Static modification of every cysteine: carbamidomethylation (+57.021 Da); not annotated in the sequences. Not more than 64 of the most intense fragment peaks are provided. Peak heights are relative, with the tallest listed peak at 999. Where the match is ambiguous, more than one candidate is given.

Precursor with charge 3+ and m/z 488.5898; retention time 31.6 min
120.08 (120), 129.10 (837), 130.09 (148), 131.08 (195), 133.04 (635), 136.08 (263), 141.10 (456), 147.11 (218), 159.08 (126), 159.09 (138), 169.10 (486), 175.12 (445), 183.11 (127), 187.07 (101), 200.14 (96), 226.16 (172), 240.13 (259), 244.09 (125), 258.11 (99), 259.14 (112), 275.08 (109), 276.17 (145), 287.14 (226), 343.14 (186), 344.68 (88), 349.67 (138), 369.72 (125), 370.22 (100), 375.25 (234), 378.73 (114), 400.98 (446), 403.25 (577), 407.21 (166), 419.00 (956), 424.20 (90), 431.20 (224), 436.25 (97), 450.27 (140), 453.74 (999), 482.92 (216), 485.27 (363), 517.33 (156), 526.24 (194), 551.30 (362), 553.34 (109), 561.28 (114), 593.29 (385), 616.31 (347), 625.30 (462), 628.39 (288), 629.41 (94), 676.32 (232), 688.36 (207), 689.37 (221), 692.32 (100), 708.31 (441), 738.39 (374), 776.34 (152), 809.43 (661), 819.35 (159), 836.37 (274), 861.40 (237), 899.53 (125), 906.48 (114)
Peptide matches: {"RFVPKQDWMTR": "near certain"}
Modified residues: none | Chemical formula: C66H102N20O16S | Share of listed intensity explained: 25% | Backbone bonds with an ion: 7 of 10 | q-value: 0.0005
Fragment ions:
120.08 120 F immonium
129.10 837 unassigned
130.09 148 unassigned
131.08 195 unassigned
133.04 635 unassigned
136.08 263 unassigned
141.10 456 unassigned
147.11 218 unassigned
159.08 126 unassigned
159.09 138 W immonium
169.10 486 unassigned
175.12 445 y1+
183.11 127 unassigned
187.07 101 unassigned
200.14 96 unassigned
226.16 172 unassigned
240.13 259 unassigned
244.09 125 unassigned
258.11 99 unassigned
259.14 112 y2-NH3+
275.08 109 unassigned
276.17 145 y2+
287.14 226 unassigned
343.14 186 unassigned
344.68 88 unassigned
349.67 138 unassigned
369.72 125 b6-H2O++
370.22 100 b6-NH3++
375.25 234 a3+
378.73 114 b6++
400.98 446 unassigned
403.25 577 b3+
407.21 166 y3+
419.00 956 unassigned
424.20 90 unassigned
431.20 224 unassigned
436.25 97 b7++
450.27 140 unassigned
453.74 999 unassigned
482.92 216 p-NH3+++
485.27 363 unassigned
517.33 156 unassigned
526.24 194 unassigned
551.30 362 unassigned
553.34 109 unassigned
561.28 114 unassigned
593.29 385 y4+
616.31 347 unassigned
625.30 462 unassigned
628.39 288 b5+
629.41 94 unassigned
676.32 232 unassigned
688.36 207 unassigned
689.37 221 unassigned
692.32 100 unassigned
708.31 441 y5+
738.39 374 unassigned
776.34 152 unassigned
809.43 661 unassigned
819.35 159 y6-NH3+
836.37 274 y6+
861.40 237 unassigned
899.53 125 unassigned
906.48 114 unassigned

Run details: The sample is from Dicentrarchus labrax. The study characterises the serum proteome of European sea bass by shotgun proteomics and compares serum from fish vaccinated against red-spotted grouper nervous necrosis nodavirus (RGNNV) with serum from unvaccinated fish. The sample: material: blood serum. Protein digestion was performed with trypsin. MS instrument: Orbitrap Exploris 480.